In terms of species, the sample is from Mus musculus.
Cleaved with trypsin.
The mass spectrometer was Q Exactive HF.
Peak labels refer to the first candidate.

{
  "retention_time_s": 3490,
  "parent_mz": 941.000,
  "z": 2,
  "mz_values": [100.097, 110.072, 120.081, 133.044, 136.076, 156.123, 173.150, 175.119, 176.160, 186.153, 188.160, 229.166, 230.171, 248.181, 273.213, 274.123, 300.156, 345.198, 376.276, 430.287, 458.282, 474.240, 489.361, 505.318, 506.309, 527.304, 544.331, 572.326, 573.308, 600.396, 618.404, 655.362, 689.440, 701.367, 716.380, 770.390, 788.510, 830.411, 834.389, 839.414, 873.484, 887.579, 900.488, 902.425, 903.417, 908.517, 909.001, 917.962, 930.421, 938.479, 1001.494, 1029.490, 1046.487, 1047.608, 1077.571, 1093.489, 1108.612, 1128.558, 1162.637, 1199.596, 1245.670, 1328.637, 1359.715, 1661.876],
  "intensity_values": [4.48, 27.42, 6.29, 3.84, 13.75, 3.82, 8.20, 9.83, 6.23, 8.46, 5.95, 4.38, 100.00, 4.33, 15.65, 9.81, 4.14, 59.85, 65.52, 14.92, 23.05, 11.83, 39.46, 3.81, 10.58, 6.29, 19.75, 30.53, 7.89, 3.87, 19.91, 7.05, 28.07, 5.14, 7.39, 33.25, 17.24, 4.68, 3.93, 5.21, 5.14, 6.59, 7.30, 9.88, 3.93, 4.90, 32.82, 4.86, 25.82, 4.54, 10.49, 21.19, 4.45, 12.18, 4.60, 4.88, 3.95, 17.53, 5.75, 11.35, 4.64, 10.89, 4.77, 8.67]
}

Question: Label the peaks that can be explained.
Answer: 230.171 tag ion | 376.276 y1 | 345.198 b1 | 489.361 y2 | 770.390 b5-CH4SO | 909.001 precursor-CH4SO 2+ | 572.326 b3 | 689.440 y4 | 930.421 b6-CH4SO | 458.282 b2 | 1029.490 b7-CH4SO | 618.404 y3 | 544.331 a3 | 1128.558 b8-CH4SO | 788.510 y5 | 430.287 a2 | 1047.608 y7 | 1199.596 b9-CH4SO | 1328.637 b10-CH4SO | 573.308 y8-NH3 2+ | 655.362 b4-CH4SO | 887.579 y6 | 1162.637 y8 | 1093.489 b7 | 1359.715 y10-CH4SO | 1245.670 y9-CH4SO | 300.156 int. VAE | 834.389 b5 | 600.396 y3-H2O | 133.044 C(cam) immonium

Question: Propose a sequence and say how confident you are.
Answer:
#1 [TMT6plex]-DLNM[Oxidation]DC[Carbamidomethyl]VVAEIK[TMT6plex] (prob. 0.99)

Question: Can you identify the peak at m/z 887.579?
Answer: Identity of m/z 887.579: y6 - the last 6 residues (VVAEIK), charge 1+.

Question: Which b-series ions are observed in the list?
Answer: b1, b2, b3, b5 and b7.

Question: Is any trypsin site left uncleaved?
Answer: None.